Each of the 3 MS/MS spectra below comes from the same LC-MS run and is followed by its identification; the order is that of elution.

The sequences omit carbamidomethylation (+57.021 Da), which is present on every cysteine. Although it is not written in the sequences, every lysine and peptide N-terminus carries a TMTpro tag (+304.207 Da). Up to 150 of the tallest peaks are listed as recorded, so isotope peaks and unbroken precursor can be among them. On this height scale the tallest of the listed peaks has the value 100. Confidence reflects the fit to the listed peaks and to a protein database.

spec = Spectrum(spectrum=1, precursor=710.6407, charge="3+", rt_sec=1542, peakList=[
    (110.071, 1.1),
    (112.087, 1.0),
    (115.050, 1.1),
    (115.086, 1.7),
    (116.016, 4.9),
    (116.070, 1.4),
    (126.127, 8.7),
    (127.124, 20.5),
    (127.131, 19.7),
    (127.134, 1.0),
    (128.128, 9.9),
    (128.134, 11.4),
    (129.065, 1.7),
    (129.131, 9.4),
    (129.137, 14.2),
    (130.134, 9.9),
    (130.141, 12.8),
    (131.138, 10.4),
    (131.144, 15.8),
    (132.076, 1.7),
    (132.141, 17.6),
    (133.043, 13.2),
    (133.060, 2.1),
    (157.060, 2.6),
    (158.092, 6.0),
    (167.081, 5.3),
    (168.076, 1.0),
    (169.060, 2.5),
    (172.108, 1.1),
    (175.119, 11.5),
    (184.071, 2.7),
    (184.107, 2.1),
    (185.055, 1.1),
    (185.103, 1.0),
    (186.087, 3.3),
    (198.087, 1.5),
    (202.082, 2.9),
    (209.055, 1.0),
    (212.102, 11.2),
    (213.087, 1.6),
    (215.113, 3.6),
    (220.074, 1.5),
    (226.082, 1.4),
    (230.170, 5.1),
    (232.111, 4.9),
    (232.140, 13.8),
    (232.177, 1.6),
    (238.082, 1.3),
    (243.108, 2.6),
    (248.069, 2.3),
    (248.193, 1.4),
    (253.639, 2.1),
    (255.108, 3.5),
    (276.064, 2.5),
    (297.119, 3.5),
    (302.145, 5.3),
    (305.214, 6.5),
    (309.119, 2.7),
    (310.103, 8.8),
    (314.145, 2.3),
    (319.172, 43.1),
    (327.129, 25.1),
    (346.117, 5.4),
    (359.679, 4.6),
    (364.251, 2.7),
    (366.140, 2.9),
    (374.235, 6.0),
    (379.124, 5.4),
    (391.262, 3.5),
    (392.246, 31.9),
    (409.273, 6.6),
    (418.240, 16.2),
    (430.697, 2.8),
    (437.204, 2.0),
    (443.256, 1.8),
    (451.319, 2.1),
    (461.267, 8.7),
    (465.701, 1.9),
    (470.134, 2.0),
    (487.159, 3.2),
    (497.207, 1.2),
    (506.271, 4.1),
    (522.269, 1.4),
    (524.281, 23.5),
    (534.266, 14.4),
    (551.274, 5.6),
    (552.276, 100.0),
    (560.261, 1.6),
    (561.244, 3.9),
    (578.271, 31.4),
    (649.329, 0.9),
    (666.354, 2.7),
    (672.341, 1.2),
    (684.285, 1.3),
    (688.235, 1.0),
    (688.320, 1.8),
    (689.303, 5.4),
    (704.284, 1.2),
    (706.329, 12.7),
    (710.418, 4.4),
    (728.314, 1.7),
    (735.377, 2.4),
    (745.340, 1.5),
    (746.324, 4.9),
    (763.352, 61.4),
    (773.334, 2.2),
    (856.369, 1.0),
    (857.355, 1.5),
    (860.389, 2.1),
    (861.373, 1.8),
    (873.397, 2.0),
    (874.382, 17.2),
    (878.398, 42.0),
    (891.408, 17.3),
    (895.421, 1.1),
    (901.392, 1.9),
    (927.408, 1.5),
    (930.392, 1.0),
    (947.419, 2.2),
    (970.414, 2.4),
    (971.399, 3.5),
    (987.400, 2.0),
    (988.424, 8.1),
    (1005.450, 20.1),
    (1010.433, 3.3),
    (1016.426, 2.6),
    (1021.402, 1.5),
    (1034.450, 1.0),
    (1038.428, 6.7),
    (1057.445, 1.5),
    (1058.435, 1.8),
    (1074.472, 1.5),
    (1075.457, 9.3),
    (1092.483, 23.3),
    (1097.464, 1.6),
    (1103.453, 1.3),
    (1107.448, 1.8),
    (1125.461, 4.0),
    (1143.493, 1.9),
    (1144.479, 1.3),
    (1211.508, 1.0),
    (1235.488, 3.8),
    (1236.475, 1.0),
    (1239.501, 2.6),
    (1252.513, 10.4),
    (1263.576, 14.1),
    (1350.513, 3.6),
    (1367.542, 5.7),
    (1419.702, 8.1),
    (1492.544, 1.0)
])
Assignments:
mz,ion
175.119,y1 +R
232.140,y2 +G
319.172,y3 +S
418.240,y4 +V
578.271,y5 +C
706.329,y6 +Q
763.352,y7 +G
891.408,y8 +Q
1005.450,y9 +N
1092.483,y10 +S
1252.513,y11 +C
392.246,b1 +S
552.276,b2 +C
649.329,b3 +P
878.398,b5 +ND
1038.428,b6 +C
1125.461,b7 +S
1239.501,b8 +N
158.092,y1-17
215.113,y2-17
302.145,y3-17
560.261,y5-18
561.244,y5-17
688.320,y6-18
689.303,y6-17
745.340,y7-18
746.324,y7-17
873.397,y8-18
874.382,y8-17
437.204,y8-18^2
988.424,y9-17
1074.472,y10-18
1075.457,y10-17
1235.488,y11-17
534.266,b2-18
860.389,b5-18
861.373,b5-17
1021.402,b6-17
1107.448,b7-18
364.251,a1
524.281,a2
1010.433,a6
1097.464,a7
1211.508,a8
184.071,internal SN-18
184.107,internal PN-28
186.087,internal QG
202.082,internal SN
212.102,internal PN
220.074,internal CS-28
243.108,internal NQ
248.069,internal CS
276.064,internal DC
314.145,internal QGQ
327.129,internal PND
346.117,internal GQC
487.159,internal CPND
688.235,internal PNDCSN
112.087,immonium R-17
133.043,immonium C(cam)
305.214,whole tag
126.127,tag reporter
127.124,tag reporter
127.131,tag reporter
127.134,tag reporter
128.128,tag reporter
128.134,tag reporter
129.131,tag reporter
129.137,tag reporter
130.134,tag reporter
130.141,tag reporter
131.138,tag reporter
131.144,tag reporter
132.141,tag reporter
First choice: SCPNDCSNQGQCVSGR (confidence 99%)
Molecular formula: C74[13C]7H133N27[15N]2O32S3

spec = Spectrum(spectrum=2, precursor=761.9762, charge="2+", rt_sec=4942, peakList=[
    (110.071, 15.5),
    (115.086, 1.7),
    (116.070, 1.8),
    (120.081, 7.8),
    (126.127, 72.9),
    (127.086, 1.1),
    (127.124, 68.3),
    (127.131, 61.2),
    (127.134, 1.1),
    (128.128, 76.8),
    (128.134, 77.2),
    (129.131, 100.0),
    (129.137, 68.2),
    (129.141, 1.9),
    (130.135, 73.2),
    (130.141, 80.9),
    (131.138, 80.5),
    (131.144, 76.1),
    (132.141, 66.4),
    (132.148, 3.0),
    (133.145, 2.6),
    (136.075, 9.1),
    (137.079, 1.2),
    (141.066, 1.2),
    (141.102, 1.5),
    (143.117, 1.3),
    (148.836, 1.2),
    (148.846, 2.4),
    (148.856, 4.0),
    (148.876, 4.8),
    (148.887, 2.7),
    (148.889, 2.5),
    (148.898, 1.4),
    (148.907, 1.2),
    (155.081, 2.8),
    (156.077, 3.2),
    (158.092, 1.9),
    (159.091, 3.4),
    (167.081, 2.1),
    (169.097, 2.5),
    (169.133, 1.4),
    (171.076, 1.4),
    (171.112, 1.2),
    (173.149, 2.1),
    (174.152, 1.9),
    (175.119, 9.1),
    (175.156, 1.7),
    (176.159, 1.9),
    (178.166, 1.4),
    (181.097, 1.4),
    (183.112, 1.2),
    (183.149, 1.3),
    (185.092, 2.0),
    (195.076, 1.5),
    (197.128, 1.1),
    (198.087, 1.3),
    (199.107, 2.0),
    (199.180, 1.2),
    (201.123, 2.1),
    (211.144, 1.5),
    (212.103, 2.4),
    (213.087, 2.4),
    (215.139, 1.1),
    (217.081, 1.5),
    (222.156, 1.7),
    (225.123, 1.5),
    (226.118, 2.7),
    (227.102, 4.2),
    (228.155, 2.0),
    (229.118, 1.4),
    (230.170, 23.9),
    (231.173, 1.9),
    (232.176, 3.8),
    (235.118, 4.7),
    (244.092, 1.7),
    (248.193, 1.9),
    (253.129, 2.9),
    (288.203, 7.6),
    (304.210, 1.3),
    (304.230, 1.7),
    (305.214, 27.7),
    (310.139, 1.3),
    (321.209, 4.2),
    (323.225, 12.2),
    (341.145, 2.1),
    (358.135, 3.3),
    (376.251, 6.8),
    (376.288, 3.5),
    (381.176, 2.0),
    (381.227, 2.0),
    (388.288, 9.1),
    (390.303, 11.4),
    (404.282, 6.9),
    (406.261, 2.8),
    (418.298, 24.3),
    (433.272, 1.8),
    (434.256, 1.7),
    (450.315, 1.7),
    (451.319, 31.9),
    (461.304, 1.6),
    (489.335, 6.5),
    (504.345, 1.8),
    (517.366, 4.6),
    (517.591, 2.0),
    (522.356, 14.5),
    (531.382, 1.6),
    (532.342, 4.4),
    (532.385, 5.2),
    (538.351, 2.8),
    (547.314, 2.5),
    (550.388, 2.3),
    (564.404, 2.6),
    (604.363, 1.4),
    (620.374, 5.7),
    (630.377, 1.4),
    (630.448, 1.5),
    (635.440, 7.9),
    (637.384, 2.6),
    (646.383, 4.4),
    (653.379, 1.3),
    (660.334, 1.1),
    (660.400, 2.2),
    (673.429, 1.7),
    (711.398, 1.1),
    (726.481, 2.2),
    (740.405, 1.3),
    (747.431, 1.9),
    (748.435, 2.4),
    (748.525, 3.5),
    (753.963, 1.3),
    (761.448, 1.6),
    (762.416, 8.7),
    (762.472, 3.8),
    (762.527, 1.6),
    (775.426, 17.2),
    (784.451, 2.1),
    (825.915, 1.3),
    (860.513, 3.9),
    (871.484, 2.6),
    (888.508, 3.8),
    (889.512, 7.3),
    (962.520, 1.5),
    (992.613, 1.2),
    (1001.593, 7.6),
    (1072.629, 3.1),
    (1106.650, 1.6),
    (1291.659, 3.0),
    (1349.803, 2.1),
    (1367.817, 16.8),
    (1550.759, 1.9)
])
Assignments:
mz,ion
451.319,y1 +K
522.356,y2 +A
635.440,y3 +L
748.525,y4 +L
418.298,b1 +L
532.342,b2 +N
646.383,b3 +N
775.426,b4 +E
888.508,b5 +L
1001.593,b6 +L
1072.629,b7 +A
871.484,b5-17
390.303,a1
504.345,a2
747.431,a4
860.513,a5
358.135,internal NNE
305.214,whole tag
126.127,tag reporter
127.124,tag reporter
127.131,tag reporter
127.134,tag reporter
128.128,tag reporter
128.134,tag reporter
129.131,tag reporter
129.137,tag reporter
129.141,tag reporter
130.135,tag reporter
130.141,tag reporter
131.138,tag reporter
131.144,tag reporter
132.141,tag reporter
132.148,tag reporter
133.145,tag reporter
First choice: LNNELLAK (confidence 99%)
Molecular formula: C56[13C]14H121N13[15N]4O19

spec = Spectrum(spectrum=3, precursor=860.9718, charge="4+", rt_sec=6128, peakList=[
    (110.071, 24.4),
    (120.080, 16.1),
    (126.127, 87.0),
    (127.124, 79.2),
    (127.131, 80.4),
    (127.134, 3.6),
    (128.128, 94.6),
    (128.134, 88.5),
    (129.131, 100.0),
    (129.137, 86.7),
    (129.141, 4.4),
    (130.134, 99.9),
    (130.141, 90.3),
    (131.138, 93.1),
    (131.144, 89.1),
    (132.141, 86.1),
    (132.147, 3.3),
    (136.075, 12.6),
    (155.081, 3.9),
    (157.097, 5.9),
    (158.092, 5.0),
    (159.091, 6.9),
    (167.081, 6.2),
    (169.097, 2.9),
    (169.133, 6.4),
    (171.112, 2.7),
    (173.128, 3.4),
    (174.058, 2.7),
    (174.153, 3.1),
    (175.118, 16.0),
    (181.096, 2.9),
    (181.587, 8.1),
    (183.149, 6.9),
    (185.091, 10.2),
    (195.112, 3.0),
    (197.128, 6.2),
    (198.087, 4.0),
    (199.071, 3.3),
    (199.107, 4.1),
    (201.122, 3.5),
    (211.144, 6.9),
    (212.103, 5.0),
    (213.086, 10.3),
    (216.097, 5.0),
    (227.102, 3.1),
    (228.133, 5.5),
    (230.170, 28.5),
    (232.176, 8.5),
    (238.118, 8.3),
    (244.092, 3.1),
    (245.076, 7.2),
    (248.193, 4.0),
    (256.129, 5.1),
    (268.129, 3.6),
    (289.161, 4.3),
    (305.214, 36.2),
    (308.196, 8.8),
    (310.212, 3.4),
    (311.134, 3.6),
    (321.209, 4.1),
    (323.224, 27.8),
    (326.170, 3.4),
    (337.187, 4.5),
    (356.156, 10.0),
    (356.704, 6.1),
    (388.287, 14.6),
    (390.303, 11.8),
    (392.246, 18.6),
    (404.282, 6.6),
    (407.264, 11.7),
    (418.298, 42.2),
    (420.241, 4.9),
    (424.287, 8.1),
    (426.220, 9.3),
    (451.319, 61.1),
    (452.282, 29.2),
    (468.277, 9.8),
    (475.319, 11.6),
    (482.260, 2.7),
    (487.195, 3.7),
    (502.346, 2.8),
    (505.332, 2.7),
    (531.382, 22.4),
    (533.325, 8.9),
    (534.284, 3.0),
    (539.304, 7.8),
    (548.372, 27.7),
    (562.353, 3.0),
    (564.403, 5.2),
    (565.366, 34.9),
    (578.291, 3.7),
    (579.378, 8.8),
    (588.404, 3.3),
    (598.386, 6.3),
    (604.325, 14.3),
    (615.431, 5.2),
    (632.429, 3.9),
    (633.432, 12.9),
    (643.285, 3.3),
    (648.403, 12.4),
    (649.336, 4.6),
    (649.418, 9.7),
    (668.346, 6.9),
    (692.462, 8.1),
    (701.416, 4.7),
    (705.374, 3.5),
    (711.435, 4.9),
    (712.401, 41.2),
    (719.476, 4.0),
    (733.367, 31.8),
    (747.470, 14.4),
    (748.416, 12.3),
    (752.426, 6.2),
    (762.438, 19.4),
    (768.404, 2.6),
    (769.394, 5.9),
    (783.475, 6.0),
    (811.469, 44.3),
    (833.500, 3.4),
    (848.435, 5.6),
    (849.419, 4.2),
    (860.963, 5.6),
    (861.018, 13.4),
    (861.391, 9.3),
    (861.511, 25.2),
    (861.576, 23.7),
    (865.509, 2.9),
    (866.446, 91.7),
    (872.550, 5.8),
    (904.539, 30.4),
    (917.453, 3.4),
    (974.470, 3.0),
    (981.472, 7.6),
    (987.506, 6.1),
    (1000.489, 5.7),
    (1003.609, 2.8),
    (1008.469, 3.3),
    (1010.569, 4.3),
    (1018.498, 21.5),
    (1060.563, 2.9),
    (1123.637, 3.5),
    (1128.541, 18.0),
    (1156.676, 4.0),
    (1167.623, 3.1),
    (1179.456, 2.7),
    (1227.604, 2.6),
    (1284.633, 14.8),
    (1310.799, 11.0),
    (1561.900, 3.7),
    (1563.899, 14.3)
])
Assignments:
mz,ion
451.319,y1 +K
579.378,y2 +Q
692.462,y3 +I
904.539,y5 +PD
1003.609,y6 +V
1310.799,y9 +PPI
392.246,b1 +S
604.325,b3 +PD
733.367,b4 +E
917.453,b6 +PS
1018.498,b7 +T
562.353,y2-17
1000.489,b7-18
705.374,a4
305.214,whole tag
126.127,tag reporter
127.124,tag reporter
127.131,tag reporter
127.134,tag reporter
128.128,tag reporter
128.134,tag reporter
129.131,tag reporter
129.137,tag reporter
129.141,tag reporter
130.134,tag reporter
130.141,tag reporter
131.138,tag reporter
131.144,tag reporter
132.141,tag reporter
132.147,tag reporter
First choice: SPDEPSTPGTVVSSPSISTPPIVPDIQK (confidence 90%)
Molecular formula: C140[13C]14H252N32[15N]4O51
Further peaks fit a co-eluting peptide: FIM[+15.9949]VPSGNMGVFDPTEIHNR/3 at m/z 861.10, with y1 175.118, y2 289.161, y3 426.220, y4 539.304, b2 565.366, y5 668.346, b3 712.401, y6 769.394, b4 811.469, y7 866.446, y8 981.472, y9 1128.541, y10 1227.604, y11 1284.633

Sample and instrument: The sample comes from Mus musculus. Sample conditions: material: chondrocytes; extract: total protein (unenriched); fraction: 01. The protein sample was treated with trypsin for digestion. Spectra from Orbitrap Fusion Lumos.